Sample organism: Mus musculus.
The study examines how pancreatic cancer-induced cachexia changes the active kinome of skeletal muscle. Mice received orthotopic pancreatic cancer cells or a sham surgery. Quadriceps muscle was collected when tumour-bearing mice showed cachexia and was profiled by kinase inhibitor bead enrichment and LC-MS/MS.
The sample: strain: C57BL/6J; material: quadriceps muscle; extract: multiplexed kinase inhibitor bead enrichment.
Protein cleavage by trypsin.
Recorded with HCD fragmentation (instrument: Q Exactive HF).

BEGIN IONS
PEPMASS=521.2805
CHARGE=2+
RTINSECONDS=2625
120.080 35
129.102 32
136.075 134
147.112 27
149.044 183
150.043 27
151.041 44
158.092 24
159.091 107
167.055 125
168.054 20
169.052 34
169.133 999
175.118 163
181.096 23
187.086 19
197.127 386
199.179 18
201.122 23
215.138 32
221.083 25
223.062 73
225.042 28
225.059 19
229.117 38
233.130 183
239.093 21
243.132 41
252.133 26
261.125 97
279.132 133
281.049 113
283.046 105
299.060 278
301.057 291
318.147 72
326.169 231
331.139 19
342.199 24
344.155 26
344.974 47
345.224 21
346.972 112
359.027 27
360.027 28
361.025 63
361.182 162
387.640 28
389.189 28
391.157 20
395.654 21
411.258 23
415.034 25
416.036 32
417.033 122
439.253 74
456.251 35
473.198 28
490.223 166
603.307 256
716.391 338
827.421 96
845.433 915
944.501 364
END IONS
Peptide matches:
1. PVELIEGER (0.99)
Modified residues: none
Calculated monoisotopic mass: 1040.5502 Da
Share of listed intensity explained: 60%
Bonds covered: 7 of 8
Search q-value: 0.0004
Protein: Calsequestrin-1 (Casq1, O09165)
Neutral mass: 1040.546 Da
Residues whose order the peaks leave open: G7-E8
Assigned peaks: y1-NH3 = 158.092, a2 = 169.133, y1 = 175.118, b2 = 197.127, int. VE-CO = 201.122, int. EL-CO = 215.138, int. VE = 229.117, int. EL = 243.132, b3 = 326.169, int. VEL = 342.199, y3-NH3 = 344.155, y3 = 361.182, a4 = 411.258, b4 = 439.253, y4-NH3 = 473.198, y4 = 490.223, y5 = 603.307, y6 = 716.391, y7-H2O = 827.421, y7 = 845.433, y8 = 944.501